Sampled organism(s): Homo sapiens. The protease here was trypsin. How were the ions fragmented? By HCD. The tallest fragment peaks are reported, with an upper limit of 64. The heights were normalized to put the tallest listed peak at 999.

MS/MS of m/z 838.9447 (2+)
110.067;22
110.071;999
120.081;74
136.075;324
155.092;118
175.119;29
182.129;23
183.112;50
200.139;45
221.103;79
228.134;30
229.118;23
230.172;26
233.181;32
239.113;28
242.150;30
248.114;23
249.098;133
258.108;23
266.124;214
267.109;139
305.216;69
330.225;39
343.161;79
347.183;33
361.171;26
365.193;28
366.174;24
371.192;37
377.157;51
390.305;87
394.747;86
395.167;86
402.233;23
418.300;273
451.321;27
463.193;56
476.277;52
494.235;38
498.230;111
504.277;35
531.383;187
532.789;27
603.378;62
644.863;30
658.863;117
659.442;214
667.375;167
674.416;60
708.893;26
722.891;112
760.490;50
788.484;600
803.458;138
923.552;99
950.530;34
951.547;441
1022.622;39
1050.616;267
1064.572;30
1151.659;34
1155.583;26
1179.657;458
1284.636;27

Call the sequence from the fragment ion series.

Precursor (2+) at m/z 838.9447: neutral mass 1675.875 Da.

From a start of one proton (1.007), the b ions read from the N-terminal end:
b1 418.300: +417.293 = L/I with the terminal +304.21
b2 531.383: +113.083 = L/I
b3 659.442: +128.059 = Q
b4 788.484: +129.042 = E
b5 951.547: +163.063 = Y
b6 1050.616: +99.069 = V
b7 1179.657: +129.041 = E
Interval from the last b ion to the full peptide (MH+ less H2O): 479.21 = a gap, left open

These singly charged ions give only part of the sequence: (tmtpro)-LLQEYVE[gap 479.21]. L is written for L/I.

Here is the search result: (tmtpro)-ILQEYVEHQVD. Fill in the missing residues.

HQVD weighs 479.213, for the gap of 479.21.
Its calculated mass is 1675.874 Da, and the precursor gives 1675.875.

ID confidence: high, 99%
Assignments: H immonium = 110.071; Y immonium = 136.075; int QV-CO = 200.139; int QV = 228.134; int VE = 229.118; int EH-CO = 239.113; int LQ = 242.150; int EH-H2O = 249.098; int QE = 258.108; int HQ = 266.124; int EH = 267.109; tag ion = 305.216; y3-H2O = 343.161; y3 = 361.171; int HQV = 365.193; int VEH = 366.174; int LQE = 371.192; int EHQ-H2O = 377.157; a1 = 390.305; int EHQ = 395.167; b1 = 418.300; int VEHQ = 494.235; y4 = 498.230; b2 = 531.383; b8++ = 658.863; b3 = 659.442; b9++ = 722.891; a4 = 760.490; b4 = 788.484; a5 = 923.552; b5 = 951.547; a6 = 1022.622; b6 = 1050.616; a7 = 1151.659; b7 = 1179.657